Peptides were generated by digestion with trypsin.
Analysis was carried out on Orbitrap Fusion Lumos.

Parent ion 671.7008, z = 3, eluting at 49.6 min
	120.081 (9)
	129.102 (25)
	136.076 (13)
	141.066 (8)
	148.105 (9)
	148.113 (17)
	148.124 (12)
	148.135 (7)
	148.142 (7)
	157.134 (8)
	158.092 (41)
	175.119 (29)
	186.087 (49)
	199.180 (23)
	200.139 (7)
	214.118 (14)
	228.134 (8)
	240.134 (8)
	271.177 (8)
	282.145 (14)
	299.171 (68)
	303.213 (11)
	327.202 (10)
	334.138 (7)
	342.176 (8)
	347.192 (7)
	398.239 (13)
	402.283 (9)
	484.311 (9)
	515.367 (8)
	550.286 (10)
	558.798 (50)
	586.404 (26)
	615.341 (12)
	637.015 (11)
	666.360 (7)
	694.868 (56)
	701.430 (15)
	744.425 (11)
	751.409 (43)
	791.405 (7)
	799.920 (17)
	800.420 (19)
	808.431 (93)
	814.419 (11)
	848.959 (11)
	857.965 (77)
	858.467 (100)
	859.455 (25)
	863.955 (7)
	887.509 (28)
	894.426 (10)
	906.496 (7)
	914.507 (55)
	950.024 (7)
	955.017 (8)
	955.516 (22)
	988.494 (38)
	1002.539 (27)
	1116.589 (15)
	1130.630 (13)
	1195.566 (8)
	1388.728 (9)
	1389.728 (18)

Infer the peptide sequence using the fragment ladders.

The precursor ion (m/z 671.7008, charge 3+) has a neutral mass of 2012.081 Da.

The y series is read from the C-terminus and starts from water plus a proton (19.018):
y1 175.119: +156.101 = R
y2 303.213: +128.094 = K
y3 402.283: +99.070 = V
y4 515.367: +113.084 = L/I
y5 586.404: +71.037 = A
y6 701.430: +115.026 = D
y7 887.509: +186.079 = W
y8 1002.539: +115.030 = D
y9 1130.630: +128.091 = K
y 1388.728: +258.098 = a gap consistent with E + E
Step from the final y ion to the whole peptide (MH+): 624.36 = a stretch that the mass alone does not identify

Reading the b ions from the N-terminus, with a proton (1.007) as the start:
b2 186.087: +185.080 = a gap (could be A + N, or G + Q, in either order)
b3 299.171: +113.084 = L/I
b4 398.239: +99.068 = V

Between the cleavages of b 398.239 and y 1388.728, by the precursor mass: 227.13 = a gap (could be A + R, or L/I + N, or Q + V, in either order)

Partial sequence: {185.080}LV{227.13}{258.098}KDWDALVKR. Mass does not tell L from I, so L stands for either.

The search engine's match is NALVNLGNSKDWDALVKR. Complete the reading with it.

NA accounts for the 185.080 gap (calc. 185.080).
NL accounts for the 227.13 gap (calc. 227.127).
GNS accounts for the 258.098 gap (calc. 258.096).
The peptide's calculated mass is 2012.080 Da.

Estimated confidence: near certain, 99%
Ion assignments:
a2	158.09
y1	175.12
b2	186.09
internal NL-CO	200.14
internal VN	214.12
internal NL	228.13
a3	271.18
b3-NH3	282.15
b3	299.17
y2	303.21
internal LVN	327.20
b4	398.24
y3	402.28
y4	515.37
y5	586.40
y11^2	666.36
y12^2	694.87
y6	701.43
y13^2	751.41
y14-NH3^2	799.92
y14-NH3^2 13C	800.42
y14^2	808.43
y15-H2O^2	848.96
y15^2	857.97
y15^2 13C	858.47
y7	887.51
y16^2	914.51
y17^2	950.02
y8	1002.54
y9	1130.63
y12	1388.73